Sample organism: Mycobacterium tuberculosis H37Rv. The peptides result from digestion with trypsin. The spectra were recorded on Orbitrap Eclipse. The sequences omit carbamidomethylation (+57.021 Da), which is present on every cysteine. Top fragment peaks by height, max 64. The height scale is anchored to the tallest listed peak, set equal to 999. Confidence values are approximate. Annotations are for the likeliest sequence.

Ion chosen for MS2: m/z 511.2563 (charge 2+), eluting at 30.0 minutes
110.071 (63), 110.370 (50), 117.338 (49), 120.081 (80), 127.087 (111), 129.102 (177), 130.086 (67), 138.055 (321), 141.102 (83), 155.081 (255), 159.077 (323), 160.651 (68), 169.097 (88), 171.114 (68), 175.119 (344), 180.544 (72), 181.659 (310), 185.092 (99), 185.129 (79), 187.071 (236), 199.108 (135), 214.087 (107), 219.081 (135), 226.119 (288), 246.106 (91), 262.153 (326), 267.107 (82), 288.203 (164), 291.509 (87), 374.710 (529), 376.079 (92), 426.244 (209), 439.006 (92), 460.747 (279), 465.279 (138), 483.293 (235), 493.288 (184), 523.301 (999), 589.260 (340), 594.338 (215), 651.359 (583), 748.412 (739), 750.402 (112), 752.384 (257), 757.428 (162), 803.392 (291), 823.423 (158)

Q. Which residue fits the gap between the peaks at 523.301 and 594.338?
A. The interval measures 71.037 and matches alanine (A), residue mass 71.037.

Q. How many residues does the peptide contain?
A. The peptide has 11 residues.

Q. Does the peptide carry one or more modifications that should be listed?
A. No, nothing to report.

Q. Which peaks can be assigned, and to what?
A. 523.301 [y5+]; 748.412 [y8+]; 651.359 [y7+]; 374.710 [y8++]; 175.119 [y1+]; 262.153 [y5++]; 159.077 [a2+]; 226.119 [int PGA]; 155.081 [int PG]; 187.071 [b2+]; 594.338 [y6+]; 426.244 [y4+]; 127.087 [int PG-CO]; 185.092 [int SP]; 246.106 [a3+]; 169.097 [int AP]; 141.102 [int AP-CO]

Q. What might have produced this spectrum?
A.
1. DASPGAPPGPR (confidence 99%)

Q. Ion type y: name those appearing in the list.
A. y1, y4, y5, y6, y7 and y8.

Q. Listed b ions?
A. b2.